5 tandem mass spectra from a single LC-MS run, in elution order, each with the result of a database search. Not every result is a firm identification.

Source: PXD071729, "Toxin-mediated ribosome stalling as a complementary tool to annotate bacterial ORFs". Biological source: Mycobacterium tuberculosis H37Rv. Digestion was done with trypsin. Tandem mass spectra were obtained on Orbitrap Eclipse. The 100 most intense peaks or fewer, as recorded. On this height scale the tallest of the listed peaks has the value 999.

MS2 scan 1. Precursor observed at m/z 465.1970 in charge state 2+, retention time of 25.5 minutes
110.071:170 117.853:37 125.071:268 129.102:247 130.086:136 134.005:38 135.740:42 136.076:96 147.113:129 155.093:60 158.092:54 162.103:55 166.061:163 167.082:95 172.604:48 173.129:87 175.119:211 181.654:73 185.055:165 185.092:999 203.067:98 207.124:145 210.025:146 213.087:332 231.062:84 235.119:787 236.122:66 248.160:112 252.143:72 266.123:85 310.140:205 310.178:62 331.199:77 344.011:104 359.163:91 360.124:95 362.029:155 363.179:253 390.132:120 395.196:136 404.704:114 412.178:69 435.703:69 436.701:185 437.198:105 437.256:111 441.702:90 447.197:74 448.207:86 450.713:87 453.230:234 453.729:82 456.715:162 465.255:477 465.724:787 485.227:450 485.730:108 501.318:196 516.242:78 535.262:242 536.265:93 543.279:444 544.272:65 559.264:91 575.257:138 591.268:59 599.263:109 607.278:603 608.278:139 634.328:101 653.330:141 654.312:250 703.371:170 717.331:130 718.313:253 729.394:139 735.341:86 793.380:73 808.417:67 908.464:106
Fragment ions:
136.076 → Y immonium
158.092 → y1-NH3
175.119 → y1
203.067 → a2
231.062 → b2
535.262 → y4-CH4SO
536.265 → y4-CH4SO iso1
599.263 → y4
634.328 → y5-CH4SO
Interpretation: DDVNYM[Oxidation]R selected as M+1
Posterior probability: 0.40
Lower-ranked matches: another sequence or form (0.60)

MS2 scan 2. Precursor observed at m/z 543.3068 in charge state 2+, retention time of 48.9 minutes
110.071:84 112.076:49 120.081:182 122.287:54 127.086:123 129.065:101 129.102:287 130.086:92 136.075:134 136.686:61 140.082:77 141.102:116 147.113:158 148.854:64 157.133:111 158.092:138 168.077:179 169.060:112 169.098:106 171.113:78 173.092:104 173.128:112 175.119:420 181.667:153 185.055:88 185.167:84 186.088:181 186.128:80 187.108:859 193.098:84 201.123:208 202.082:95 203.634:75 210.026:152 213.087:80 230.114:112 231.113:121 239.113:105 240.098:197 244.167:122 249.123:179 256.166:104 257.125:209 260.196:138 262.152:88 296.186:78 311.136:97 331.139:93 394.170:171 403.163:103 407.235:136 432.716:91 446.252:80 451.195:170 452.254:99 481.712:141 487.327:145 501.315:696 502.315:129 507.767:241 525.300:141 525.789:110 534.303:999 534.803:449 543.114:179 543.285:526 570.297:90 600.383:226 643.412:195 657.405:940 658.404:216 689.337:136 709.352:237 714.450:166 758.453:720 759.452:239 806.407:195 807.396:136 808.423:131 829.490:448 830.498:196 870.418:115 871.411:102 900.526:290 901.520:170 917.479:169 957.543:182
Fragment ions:
129.065 → internal-GA
158.092 → a2
168.077 → b2-H2O
169.060 → b2-NH3
171.113 → internal-GI
173.092 → internal-AT
175.119 → y1
186.088 → b2
230.114 → internal-ATG
239.113 → b3-H2O
240.098 → b3-NH3
257.125 → b3
311.136 → b4-NH3
501.315 → y5
502.315 → y5 iso1
534.303 → p-H2O++
534.803 → p-H2O++ iso1
600.383 → y6
657.405 → y7
658.404 → y7 iso1
758.453 → y8
759.452 → y8 iso1
829.490 → y9
830.498 → y9 iso1
900.526 → y10
957.543 → y11
Interpretation: QGAATGVGGIVR
Posterior probability: 0.99
Mods: none | Theoretical neutral mass: 1084.5989 Da | Protein match: Phosphoribosylformylglycinamidine synthase subunit PurL (purL, P9WHL7)

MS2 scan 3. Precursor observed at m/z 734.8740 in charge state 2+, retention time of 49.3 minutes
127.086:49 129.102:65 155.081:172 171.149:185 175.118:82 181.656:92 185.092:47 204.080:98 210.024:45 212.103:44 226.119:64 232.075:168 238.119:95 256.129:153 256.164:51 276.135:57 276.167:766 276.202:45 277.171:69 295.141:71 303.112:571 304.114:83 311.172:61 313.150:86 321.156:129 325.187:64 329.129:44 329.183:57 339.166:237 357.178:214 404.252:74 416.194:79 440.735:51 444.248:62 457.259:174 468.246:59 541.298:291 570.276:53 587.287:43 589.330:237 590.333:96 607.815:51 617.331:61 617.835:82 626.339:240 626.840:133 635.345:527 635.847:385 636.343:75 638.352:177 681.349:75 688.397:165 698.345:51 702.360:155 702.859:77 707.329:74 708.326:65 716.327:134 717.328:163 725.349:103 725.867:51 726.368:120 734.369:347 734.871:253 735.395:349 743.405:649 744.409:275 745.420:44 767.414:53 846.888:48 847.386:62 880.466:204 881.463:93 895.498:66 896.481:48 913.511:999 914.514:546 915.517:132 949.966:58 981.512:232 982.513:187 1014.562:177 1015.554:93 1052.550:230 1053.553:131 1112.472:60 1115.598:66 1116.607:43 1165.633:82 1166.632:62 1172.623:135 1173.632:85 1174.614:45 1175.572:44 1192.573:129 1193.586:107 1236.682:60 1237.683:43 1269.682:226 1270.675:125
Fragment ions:
175.118 → y1
204.080 → a2
232.075 → b2
256.164 → internal-AAL
276.167 → y2
277.171 → y2 iso1
303.112 → b3
304.114 → b3 iso1
416.194 → b4
440.735 → y8++
468.246 → internal-PAALD
570.276 → b6-H2O
707.329 → b7-H2O
708.326 → b7-H2O iso1
725.349 → b7
725.867 → p-NH3++
726.368 → p-NH3++ iso1
734.369 → p++
734.871 → p++ iso1
743.405 → y7
744.409 → y7 iso1
745.420 → y7 iso2
880.466 → y8
881.463 → y8 iso1
981.512 → y9
982.513 → y9 iso1
1052.550 → y10
1053.553 → y10 iso1
1165.633 → y11
1166.632 → y11 iso1
1192.573 → b12
1193.586 → b12 iso1
1236.682 → y12
1237.683 → y12 iso1
Interpretation: C[Carbamidomethyl]AALATHPAALDTR selected as M+1
Posterior probability: 0.99
Mods: carbamidomethylation on C1 | Theoretical neutral mass: 1466.7300 Da | Protein match: Phenolphthiocerol/phthiocerol polyketide synthase subunit E (ppsE, P9WQE1)

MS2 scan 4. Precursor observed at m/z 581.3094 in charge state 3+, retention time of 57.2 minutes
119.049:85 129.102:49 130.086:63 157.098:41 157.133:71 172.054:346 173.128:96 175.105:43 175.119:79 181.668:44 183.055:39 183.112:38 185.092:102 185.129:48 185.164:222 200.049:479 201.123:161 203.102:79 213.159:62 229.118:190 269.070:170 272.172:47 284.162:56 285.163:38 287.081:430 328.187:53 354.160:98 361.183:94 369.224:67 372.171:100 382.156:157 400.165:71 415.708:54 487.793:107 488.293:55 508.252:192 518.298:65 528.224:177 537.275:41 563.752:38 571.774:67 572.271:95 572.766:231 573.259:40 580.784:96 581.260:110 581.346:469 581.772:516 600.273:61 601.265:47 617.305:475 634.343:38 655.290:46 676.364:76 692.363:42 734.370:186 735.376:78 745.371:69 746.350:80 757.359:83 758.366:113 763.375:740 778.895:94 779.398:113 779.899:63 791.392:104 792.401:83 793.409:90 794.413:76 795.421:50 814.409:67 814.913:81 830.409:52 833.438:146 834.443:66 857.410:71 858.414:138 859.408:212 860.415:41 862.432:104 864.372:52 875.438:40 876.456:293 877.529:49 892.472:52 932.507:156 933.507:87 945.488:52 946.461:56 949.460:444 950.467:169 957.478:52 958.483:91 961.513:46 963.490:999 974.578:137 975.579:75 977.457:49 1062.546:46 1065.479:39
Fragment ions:
157.133 → a2
175.119 → y1
185.129 → b2
272.172 → y2
369.224 → y3
487.793 → y9++
488.293 → y9++ iso1
778.895 → y14++
779.398 → y14++ iso1
779.899 → y14++ iso2
814.409 → y15++
814.913 → y15++ iso1
877.529 → y8
974.578 → y9
975.579 → y9 iso1
Interpretation: LATNDDHPPLAQVPPR selected as M+1
Posterior probability: 0.40
Lower-ranked matches: another sequence or form (0.60)

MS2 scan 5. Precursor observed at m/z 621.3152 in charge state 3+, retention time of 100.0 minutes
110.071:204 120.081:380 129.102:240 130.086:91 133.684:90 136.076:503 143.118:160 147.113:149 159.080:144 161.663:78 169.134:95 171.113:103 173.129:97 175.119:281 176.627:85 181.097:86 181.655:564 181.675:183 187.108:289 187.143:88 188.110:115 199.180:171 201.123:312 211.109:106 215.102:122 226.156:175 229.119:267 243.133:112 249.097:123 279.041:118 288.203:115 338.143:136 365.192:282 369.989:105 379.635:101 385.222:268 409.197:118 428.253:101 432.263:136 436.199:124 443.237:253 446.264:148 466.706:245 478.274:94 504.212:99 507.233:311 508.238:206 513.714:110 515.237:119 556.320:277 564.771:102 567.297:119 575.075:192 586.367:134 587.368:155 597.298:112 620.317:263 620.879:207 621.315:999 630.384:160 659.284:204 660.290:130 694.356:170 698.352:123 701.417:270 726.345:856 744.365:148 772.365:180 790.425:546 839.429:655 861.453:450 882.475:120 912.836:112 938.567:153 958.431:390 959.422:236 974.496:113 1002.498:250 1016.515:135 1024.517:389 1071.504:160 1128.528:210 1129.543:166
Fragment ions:
110.071 → H immonium
120.081 → F immonium
175.119 → y1
249.097 → b2-H2O
338.143 → b3
436.199 → y3
443.237 → y4-CH4SO
507.233 → y4
508.238 → y4 iso1
556.320 → y5-CH4SO
564.771 → b11++
659.284 → b6
660.290 → b6 iso1
744.365 → a7
772.365 → b7
790.425 → y7
958.431 → b9
1071.504 → b10
1128.528 → b11
Interpretation: EHASSFIEGIGLLANM[Oxidation]R selected as M+1
Posterior probability: 0.99
Mods: oxidation on M16 | Theoretical neutral mass: 1859.9200 Da | Protein match: Alanine aminotransferase (aspC, P9WQ91)